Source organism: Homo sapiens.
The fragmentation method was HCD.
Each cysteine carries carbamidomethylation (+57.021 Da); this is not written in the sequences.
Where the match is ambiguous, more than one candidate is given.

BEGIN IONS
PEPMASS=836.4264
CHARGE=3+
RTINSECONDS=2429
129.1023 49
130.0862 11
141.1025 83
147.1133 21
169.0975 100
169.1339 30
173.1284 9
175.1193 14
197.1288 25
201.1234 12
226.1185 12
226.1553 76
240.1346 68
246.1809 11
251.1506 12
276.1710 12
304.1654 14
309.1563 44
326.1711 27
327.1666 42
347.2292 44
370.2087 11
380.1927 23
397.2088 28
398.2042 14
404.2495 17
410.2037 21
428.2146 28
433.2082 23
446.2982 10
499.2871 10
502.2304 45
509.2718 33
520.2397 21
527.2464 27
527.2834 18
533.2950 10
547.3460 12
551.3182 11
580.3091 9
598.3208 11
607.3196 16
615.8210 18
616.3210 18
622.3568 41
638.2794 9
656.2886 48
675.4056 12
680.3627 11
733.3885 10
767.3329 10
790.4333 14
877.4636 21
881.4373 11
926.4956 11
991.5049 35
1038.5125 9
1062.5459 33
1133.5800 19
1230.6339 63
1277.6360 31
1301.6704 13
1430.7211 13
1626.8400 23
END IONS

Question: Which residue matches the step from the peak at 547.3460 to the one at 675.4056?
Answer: Peak-to-peak difference 128.0596; matches glutamine (Q), residue mass 128.0586.

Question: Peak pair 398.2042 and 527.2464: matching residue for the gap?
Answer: Taking the difference yields 129.0422, in agreement with glutamate (E), residue mass 129.0426.

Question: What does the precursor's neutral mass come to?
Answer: 2506.257 Da, found by subtracting 1.00728 from the m/z and multiplying the difference by 3.

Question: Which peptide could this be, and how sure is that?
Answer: PAASAEEPKPVEAPAANSDQTVTVK
ID confidence: very strong, 99%

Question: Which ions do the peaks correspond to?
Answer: 169.0975 b_2+; 141.1025 a_2+; 226.1553 int. PK; 240.1346 b_3+; 1230.6339 y_12+; 129.1023 y_1-H2O+; 656.2886 b_7+; 347.2292 y_3+; 309.1563 b_4-H2O+; 327.1666 b_4+; 622.3568 int. PKPVEA; 991.5049 y_9+; 1062.5459 y_10+; 1277.6360 b_13+; 169.1339 int. PV-CO; 397.2088 int. PVEA; 527.2464 b_6+; 326.1711 int. PVE; 197.1288 int. PV; 380.1927 b_5-H2O+; 1626.8400 y_16+; 877.4636 y_8+; 147.1133 y_1+; 1133.5800 y_11+; 616.3210 y_12++ isotope; 615.8210 y_12++; 790.4333 y_7+; 398.2042 b_5+; 1301.6704 y_13+; 1430.7211 y_14+; 675.4056 y_6+; 547.3460 y_5+; 201.1234 int. TV; 370.2087 a_5+; 551.3182 int. PKPVE; 881.4373 b_9+; 246.1809 y_2+; 130.0862 y_1-NH3+; 926.4956 y_18++; 446.2982 y_4+; 173.1284 int. TV-CO; 638.2794 b_7-H2O+

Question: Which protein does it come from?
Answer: Brain acid soluble protein 1 (BASP1, P80723), residues 202 to 226.